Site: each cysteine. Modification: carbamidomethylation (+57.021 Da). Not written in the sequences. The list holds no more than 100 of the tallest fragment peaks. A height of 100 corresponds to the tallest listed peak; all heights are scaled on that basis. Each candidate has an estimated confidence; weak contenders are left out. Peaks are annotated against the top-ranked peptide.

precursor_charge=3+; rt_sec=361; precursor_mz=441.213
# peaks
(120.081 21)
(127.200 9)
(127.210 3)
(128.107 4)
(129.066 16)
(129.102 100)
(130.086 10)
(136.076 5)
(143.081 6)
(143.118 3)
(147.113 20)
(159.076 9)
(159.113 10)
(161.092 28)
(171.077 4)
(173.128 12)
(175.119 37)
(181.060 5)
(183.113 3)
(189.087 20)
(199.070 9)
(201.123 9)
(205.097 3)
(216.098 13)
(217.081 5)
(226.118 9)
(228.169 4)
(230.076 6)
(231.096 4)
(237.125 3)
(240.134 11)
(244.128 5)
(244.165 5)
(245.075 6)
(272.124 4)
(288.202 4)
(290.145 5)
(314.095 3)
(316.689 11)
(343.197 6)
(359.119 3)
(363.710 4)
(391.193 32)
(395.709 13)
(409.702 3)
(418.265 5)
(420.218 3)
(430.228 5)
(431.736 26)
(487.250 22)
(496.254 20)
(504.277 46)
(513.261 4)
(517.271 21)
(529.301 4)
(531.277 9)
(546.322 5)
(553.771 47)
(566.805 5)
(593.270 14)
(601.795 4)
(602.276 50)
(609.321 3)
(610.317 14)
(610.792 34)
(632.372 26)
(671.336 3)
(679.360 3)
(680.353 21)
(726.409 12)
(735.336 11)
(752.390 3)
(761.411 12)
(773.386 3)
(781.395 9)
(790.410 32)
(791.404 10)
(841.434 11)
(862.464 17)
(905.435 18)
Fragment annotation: y(1) at 175.119, y(2) at 290.145, y(3) at 391.193, y(4) at 504.277, y(5) at 632.372, y(5)++ at 316.689, y(6) at 761.411, y(7) at 862.464, y(7)++ at 431.736, y(8)++ at 496.254, y(9)++ at 553.771, y(10)++ at 610.792, b(2) at 216.098, y(4)-NH3 at 487.250, y(4)-NH3++ at 244.128, y(10)-NH3++ at 602.276, b(2)-NH3 at 199.070, b(3)-NH3 at 314.095, int TD-CO at 189.087, int TD at 217.081, int ND at 230.076, int ET at 231.096, int DE at 245.075, int NDE at 359.119
ID: TNDETEKLTDR (near certain)
PTMs: none
Formula: C52H88N16O24
Bond coverage: 10 of 10
Precursor neutral mass: 1320.617 Da
Peptide ends: one end was not made by the enzyme

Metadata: The protein sample was treated with trypsin for digestion. MS/MS fragmentation: HCD.